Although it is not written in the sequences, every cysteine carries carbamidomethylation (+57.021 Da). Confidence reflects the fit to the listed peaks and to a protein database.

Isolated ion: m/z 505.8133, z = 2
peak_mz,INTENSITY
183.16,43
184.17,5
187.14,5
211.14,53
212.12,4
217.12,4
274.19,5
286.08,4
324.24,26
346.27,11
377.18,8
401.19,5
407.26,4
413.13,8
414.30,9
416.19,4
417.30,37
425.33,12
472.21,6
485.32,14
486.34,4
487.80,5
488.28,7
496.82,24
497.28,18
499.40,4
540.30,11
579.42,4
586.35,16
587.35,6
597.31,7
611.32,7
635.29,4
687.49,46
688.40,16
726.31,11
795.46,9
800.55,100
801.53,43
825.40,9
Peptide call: PILTTAPVAK - 0.99
PTMs: none
Chemical formula: C47H83N11O13
Theoretical neutral mass: 1009.6172 Da
Precursor mass error: -5.1 ppm
Share of listed intensity explained: 69%
Protein: Uncharacterized protein (AB1Y20_008875, A0AB34IRS4)
Precursor neutral mass: 1009.612 Da
Residues whose order the peaks leave open: P1-I2, P7-K10
Fragment ions: 183.16 [a2], 211.14 [b2], 324.24 [b3], 407.26 [b4-H2O], 414.30 [y4], 425.33 [b4], 485.32 [y5], 486.34 [y5 isotope], 496.82 [prec-H2O^2], 579.42 [b6-H2O], 586.35 [y6], 587.35 [y6 isotope], 597.31 [b6], 687.49 [y7], 688.40 [y7 isotope], 800.55 [y8], 801.53 [y8 isotope]

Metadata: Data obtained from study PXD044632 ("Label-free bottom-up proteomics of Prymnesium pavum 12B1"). The specimen is from Prymnesium parvum. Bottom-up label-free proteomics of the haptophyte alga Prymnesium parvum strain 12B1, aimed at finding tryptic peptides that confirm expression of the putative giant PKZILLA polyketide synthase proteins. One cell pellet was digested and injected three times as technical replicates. Recorded for this sample: strain: 12B1; material: lyophilized cell pellet; extract: tryptic peptides (urea/SDS lysate). Digestion of the proteins employed trypsin. MS2 spectra: CID, acquired on Orbitrap Fusion. Low-resolution MS/MS; allow 0.5 m/z on fragment masses.